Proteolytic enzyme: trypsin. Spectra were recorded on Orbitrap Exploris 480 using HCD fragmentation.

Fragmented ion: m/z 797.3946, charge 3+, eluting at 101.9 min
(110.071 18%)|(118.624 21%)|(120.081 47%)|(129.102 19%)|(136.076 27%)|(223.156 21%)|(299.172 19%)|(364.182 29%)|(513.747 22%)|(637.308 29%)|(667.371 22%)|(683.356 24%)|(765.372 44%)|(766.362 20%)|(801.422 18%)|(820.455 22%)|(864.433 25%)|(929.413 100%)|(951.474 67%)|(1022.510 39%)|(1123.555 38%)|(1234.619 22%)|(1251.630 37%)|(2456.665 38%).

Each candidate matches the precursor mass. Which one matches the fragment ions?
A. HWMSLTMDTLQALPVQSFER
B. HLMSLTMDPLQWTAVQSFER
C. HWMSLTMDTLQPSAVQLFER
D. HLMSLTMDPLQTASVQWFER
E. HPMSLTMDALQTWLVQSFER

D, sequence HLMSLTMDPLQTASVQWFER. b and y ion matches: 0 for A, 5 for B, 0 for C, 10 for D and 0 for E.

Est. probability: 99%
Assigned peaks: 637.308 [y4], 765.372 [y5], 864.433 [y6], 951.474 [y7], 1022.510 [y8], 1123.555 [y9], 1251.630 [y10], 683.356 [b6], 929.413 [b8], 513.747 [b9²⁺], 364.182 [b3-H2O], 223.156 [a2], 110.071 [immonium H], 120.081 [immonium F]